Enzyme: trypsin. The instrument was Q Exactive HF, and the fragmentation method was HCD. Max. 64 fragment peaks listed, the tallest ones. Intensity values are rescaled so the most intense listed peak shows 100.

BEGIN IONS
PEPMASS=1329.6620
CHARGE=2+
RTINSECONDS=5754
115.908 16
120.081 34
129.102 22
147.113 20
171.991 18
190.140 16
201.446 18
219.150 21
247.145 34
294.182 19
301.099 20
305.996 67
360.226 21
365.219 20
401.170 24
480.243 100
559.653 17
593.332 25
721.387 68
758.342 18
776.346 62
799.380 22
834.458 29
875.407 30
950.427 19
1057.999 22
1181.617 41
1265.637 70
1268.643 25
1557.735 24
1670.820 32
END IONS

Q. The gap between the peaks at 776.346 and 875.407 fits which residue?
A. The interval measures 99.061 and matches valine (V), residue mass 99.068.

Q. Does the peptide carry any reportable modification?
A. Yes. To be listed: carbamidomethylation on C11 and deamidation on N21.

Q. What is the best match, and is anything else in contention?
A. VFIDEGDVILC[+57.0215]ESPSYIGAIN[+0.9840]AFK
ID confidence: 90%

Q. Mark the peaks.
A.
- Imm-F, 120.081
- y1-H2O+, 129.102
- y1+, 147.113
- a2+, 219.150
- b2+, 247.145
- y2+, 294.182
- b3+, 360.226
- y3+, 365.219
- int EGDV, 401.170
- y4+, 480.243
- y5+, 593.332
- y7+, 721.387
- b7-H2O+, 758.342
- b7+, 776.346
- y8+, 834.458
- b8+, 875.407
- y11+, 1181.617
- y12+, 1268.643
- y14+, 1557.735
- y15+, 1670.820

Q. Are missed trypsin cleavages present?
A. None.

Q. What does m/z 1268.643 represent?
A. The peak at m/z 1268.643 is assigned to y12+, which represents the last 12 residues (SPSYIGAINAFK), charge 1+.